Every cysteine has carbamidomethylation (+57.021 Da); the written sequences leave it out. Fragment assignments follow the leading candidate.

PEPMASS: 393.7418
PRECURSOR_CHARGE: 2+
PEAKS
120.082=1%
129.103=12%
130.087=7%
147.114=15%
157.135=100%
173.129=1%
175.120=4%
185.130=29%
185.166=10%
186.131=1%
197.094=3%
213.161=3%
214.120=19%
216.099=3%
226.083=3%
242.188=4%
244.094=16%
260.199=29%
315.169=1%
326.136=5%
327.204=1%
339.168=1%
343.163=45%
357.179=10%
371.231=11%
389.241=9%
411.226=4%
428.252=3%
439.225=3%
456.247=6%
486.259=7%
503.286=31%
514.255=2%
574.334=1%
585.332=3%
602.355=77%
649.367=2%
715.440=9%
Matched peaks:
147.114	y1
260.199	y2
389.241	y3
503.286	y4
602.355	y5
715.440	y6
185.130	b2
129.103	y1-H2O
130.087	y1-NH3
242.188	y2-H2O
371.231	y3-H2O
486.259	y4-NH3
585.332	y5-NH3
157.135	a2
185.166	int(LV-CO)
213.161	int(LV)
214.120	int(VN)
216.099	int(NE-CO)
226.083	int(NE-H2O)
244.094	int(NE)
327.204	int(LVN)
339.168	int(NEL-H2O)
343.163	int(VNE)
357.179	int(NEL)
456.247	int(LVNE)
186.131	b2 M+1
Best candidate: ALVNELK
Estimated probability: 99%
Modified residues: none
Calculated monoisotopic mass: 785.4647 Da
Precursor mass error: +5.5 ppm
Matched intensity: 94%
Bond coverage: 6 of 6
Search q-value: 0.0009
Precursor neutral mass: 785.469 Da
Stretches of unproven order: none

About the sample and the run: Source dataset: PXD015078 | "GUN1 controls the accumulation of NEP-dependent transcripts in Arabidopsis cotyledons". Source organism: Arabidopsis thaliana. Soluble proteins from ground 6 DAS seedlings in HEPES buffer, short SDS-PAGE, in-gel trypsin digestion; nanoLC on a 40 cm C18 column, 60 min gradient, Q Exactive HF DDA (top 30). Sample conditions: strain: Col-0; genotype: wild type; material: seedlings (cotyledons); treatment: lincomycin; time: 6 days after sowing; extract: soluble protein fraction. Proteins were subjected to digestion with trypsin.